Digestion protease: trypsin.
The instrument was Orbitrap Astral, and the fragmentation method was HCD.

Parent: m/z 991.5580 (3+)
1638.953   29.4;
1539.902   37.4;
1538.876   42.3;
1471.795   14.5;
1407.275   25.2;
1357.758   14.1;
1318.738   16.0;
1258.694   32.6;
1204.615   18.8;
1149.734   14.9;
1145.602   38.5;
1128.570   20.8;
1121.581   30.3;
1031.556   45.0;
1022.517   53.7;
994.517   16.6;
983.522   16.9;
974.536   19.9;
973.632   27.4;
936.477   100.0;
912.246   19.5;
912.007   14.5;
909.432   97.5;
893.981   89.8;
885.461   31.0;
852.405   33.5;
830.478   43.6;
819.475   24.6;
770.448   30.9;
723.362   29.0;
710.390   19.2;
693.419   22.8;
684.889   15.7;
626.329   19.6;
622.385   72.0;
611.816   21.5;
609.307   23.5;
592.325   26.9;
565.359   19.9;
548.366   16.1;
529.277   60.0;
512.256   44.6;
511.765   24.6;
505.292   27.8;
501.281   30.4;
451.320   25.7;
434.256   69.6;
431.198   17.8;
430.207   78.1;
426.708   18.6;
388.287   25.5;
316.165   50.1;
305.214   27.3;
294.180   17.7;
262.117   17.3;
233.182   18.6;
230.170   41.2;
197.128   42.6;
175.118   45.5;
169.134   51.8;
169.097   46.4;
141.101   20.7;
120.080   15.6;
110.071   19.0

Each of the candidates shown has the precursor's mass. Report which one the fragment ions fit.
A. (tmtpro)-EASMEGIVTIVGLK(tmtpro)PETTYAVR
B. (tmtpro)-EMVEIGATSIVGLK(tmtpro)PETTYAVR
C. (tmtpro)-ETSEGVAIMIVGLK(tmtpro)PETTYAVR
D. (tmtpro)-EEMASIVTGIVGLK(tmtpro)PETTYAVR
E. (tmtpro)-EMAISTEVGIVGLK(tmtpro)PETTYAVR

A. How many b and y ions does each candidate match? 14 for A, 7 for B, 7 for C, 8 for D and 7 for E.

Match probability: 0.99
Peaks accounted for: y1 (175.118) | y6 (710.390) | y8 (936.477) | y9^2 (684.889) | y11 (1538.876) | y12^2 (819.475) | b1 (434.256) | b2 (505.292) | b3 (592.325) | b4 (723.362) | b5 (852.405) | b6 (909.432) | b7 (1022.517) | b8 (1121.581) | b9-H2O (1204.615) | a7 (994.517) | int MEGI (431.198) | cleaved tag (305.214)